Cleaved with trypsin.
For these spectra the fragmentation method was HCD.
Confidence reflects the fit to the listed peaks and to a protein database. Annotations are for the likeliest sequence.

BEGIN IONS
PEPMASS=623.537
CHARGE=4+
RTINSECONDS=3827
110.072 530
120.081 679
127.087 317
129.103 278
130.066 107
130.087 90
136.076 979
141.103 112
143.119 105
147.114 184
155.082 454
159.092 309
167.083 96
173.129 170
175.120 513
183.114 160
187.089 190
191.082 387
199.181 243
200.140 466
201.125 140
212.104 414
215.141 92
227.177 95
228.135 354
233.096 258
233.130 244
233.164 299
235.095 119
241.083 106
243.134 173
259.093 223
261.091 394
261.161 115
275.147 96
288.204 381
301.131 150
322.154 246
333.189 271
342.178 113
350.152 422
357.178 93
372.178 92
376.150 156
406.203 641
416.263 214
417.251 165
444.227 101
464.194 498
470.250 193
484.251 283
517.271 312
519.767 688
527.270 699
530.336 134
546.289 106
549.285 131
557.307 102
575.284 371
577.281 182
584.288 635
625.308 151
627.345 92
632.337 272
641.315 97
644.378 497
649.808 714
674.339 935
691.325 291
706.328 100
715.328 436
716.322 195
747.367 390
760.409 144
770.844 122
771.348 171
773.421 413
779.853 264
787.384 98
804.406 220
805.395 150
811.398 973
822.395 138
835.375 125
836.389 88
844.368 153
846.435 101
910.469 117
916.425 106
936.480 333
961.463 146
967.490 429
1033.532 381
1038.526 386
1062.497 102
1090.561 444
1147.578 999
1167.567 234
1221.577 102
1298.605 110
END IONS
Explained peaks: {"175.120": "y1", "333.189": "y3", "470.250": "y4", "527.270": "y5", "674.339": "y6", "811.398": "y7", "406.203": "y7++", "910.469": "y8", "967.490": "y9", "484.251": "y9++", "1038.526": "y10", "519.767": "y10++", "1167.567": "y11", "584.288": "y11++", "1298.605": "y12", "649.808": "y12++", "715.328": "y13++", "779.853": "y14++", "844.368": "y15++", "350.152": "b2", "464.194": "b3", "577.281": "b4", "691.325": "b5", "804.406": "b6", "1062.497": "b8", "575.284": "y11-H2O++", "706.328": "y13-H2O++", "770.844": "y14-H2O++", "835.375": "y15-H2O++", "787.384": "b6-NH3", "916.425": "b7-NH3", "322.154": "a2", "549.285": "a4", "200.140": "int(NI-CO)", "215.141": "int(LE-CO)", "228.135": "int(NI)", "233.096": "int(EM-CO)", "241.083": "int(EE-H2O)", "243.134": "int(LE)", "259.093": "int(EE)", "261.091": "int(EM)", "301.131": "int(WN)", "342.178": "int(NIN)", "357.178": "int(NLE)", "372.178": "int(LEE)", "110.072": "imm H", "120.081": "imm F", "136.076": "imm Y", "159.092": "imm W", "771.348": "y14-H2O++ isotope"}
Sequence: YWNINLEEMMEAGVHFGHGTR (prob. 0.99)
Elemental formula: C110H159N31O32S2
Monoisotopic mass: 2490.1209 Da
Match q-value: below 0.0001
Observed mass: 2490.119 Da
Order not fixed by the main ion series: Y1-W2, G19-T20